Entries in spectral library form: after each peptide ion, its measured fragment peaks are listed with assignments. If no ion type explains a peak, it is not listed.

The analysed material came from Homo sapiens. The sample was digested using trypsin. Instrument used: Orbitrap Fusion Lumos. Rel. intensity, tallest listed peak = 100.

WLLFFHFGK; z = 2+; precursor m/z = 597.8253
110.071 / 42 "immonium H"
120.080 / 47 "immonium F"
147.112 / 23 "y1"
159.091 / 67 "immonium W"
272.175 / 100 "a2"
300.169 / 31 "b2"
488.256 / 25 "y4"
782.404 / 29 "y6"
895.481 / 86 "y7"
1008.566 / 30 "y8"
Assignment confidence: 0.99

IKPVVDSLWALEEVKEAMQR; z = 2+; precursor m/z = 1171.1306
169.133 / 9 "internal PV-CO"
175.119 / 6 "y1"
197.128 / 16 "internal PV"
296.195 / 12 "internal PVV"
411.224 / 26 "internal PVVD"
498.255 / 13 "internal PVVDS"
505.254 / 21 "y4"
611.341 / 12 "internal PVVDSL"
634.296 / 12 "y5"
762.397 / 16 "y6"
861.459 / 11 "y7"
990.502 / 15 "y8"
1038.589 / 14 "b9"
1050.541 / 63 "y18^2"
1051.042 / 100 "y18^2 isotope"
1119.545 / 25 "y9"
1232.624 / 37 "y10"
1303.665 / 49 "y11"
1489.739 / 58 "y12"
1602.838 / 10 "y13"
1603.836 / 15 "y13 isotope"
1689.852 / 21 "y14"
1804.880 / 25 "y15"
1903.950 / 10 "y16"
Assignment confidence: 0.99

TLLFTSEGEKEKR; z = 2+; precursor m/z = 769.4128
175.118 / 34 "y1"
187.144 / 43 "a2"
215.138 / 52 "b2"
328.222 / 22 "b3"
532.272 / 19 "y9^2"
596.795 / 13 "y10-H2O^2"
746.405 / 18 "y6"
875.455 / 17 "y7"
962.489 / 42 "y8"
1063.522 / 100 "y9"
1210.604 / 40 "y10"
Assignment confidence: 0.99